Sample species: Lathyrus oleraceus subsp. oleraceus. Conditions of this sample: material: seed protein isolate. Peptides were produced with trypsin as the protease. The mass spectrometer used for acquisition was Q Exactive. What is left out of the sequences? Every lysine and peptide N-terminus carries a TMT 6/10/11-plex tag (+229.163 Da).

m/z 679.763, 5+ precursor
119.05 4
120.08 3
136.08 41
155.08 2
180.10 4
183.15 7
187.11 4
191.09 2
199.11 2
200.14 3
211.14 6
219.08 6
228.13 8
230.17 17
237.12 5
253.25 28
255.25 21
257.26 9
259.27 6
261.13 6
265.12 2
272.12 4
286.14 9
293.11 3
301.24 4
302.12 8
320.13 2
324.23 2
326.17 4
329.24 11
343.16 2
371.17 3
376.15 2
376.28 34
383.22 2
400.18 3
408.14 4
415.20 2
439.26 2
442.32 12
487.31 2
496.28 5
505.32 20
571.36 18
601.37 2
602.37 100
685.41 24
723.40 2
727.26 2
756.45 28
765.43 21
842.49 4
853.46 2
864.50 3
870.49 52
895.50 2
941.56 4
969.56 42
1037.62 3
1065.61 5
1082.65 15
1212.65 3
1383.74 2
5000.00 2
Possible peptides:
1) VIENANVIM(ox)ATYEDPLLGDVQVYPEK, 99%
Cleavages seen: 13 of 25; Measured neutral mass: 3393.779 Da
Peaks accounted for:
136.08,imm Y
183.15,int. PL-CO
191.09,int. M(ox)A-CO
200.14,int. VQ-CO
211.14,int. PL
219.08,int. M(ox)A
228.13,int. VQ
230.17,cleaved tag
237.12,int. TY-CO
261.13,int. IM(ox)
265.12,int. TY
272.12,int. GDV
286.14,int. LGD
293.11,int. YE
301.24,a1
302.12,int. M(ox)AT-H2O
320.13,int. M(ox)AT
324.23,int. PLL
326.17,int. DPL
329.24,b1
343.16,int. DVQ
376.28,y1
383.22,y4²⁺
400.18,int. GDVQ
408.14,int. YED
439.26,int. DPLL
442.32,b2
487.31,y2-H2O
496.28,int. PLLGD
505.32,y2
571.36,b3
602.37,y3
685.41,b4
756.45,b5
765.43,y4
842.49,a6
853.46,b6-NH3
864.50,y5
870.49,b6
941.56,a7
969.56,b7
1065.61,b8-NH3
1082.65,b8
1212.65,b9-NH3
1383.74,b11-H2O